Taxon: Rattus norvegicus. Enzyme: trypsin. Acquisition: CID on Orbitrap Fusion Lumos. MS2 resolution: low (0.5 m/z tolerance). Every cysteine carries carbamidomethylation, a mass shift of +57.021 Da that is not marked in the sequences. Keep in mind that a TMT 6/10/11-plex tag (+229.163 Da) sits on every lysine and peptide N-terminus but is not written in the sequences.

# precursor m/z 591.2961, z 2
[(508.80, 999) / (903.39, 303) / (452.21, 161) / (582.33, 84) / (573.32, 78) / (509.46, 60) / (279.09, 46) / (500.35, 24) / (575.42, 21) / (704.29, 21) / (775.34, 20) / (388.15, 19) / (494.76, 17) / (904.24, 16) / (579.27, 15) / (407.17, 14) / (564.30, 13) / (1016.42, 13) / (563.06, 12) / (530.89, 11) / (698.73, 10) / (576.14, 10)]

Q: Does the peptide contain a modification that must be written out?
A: Modifications to report: none.

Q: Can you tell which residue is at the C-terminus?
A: F (phenylalanine).

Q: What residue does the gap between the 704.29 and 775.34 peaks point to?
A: The gap is 71.05, which matches alanine (A), residue mass 71.04.

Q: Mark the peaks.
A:
* 279.09 = y2
* 407.17 = y3
* 575.42 = b3
* 582.33 = parent-H2O++
* 704.29 = b4
* 775.34 = b5
* 903.39 = b6
* 904.24 = b6 isotope

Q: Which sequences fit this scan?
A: ESEEAQIF
How sure: 99%

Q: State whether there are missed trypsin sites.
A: Count: 0.

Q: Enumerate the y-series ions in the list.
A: y2 and y3.

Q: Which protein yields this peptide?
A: Caspase recruitment domain family, member 6 (Card6, D3ZVT3), residues 577 to 584.

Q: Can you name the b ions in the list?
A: b3, b4, b5 and b6.